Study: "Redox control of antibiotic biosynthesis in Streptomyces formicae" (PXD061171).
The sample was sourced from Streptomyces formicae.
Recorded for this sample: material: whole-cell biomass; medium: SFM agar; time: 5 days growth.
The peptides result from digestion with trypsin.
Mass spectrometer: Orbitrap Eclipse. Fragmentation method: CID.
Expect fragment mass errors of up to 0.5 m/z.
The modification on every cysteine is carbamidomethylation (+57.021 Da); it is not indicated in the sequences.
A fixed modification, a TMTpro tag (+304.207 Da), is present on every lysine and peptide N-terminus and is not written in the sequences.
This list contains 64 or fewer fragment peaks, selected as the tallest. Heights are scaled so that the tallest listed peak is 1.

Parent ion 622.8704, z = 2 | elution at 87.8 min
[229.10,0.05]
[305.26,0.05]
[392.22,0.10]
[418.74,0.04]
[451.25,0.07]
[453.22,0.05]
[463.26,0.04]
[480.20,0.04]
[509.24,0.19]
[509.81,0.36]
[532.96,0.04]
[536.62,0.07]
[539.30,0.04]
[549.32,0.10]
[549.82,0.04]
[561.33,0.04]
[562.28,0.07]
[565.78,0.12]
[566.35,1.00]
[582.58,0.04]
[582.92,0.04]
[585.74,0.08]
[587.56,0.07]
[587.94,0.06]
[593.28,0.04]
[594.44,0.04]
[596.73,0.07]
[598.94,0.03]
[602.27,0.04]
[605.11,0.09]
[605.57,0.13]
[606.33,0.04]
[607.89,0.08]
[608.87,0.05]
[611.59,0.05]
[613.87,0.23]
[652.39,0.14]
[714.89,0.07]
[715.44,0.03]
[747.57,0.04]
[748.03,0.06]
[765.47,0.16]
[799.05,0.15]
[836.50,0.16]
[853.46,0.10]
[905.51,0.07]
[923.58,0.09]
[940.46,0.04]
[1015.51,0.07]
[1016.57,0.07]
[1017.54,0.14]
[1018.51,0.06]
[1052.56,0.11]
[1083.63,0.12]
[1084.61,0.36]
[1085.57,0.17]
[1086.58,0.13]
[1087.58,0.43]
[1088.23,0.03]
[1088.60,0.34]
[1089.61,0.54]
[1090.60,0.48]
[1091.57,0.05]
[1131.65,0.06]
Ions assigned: b1+ = 392.22; y4-NH3+ = 463.26; y4+ = 480.20; b2+ = 539.30; y5+ = 593.28; prec-H2O++ = 613.87; b3+ = 652.39; b4-H2O+ = 747.57; b4+ = 765.47; b5+ = 836.50; y7+ = 853.46; b6-H2O+ = 905.51; b6+ = 923.58; b7-H2O+ = 1052.56
ID: SFLLASFR (fairly high, 90%)
Modifications: only the fixed ones | Theoretical neutral mass: 1243.7249 Da | Explained intensity: 17% | Bond coverage: 6 of 7 | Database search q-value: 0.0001 | Species: Streptomyces formicae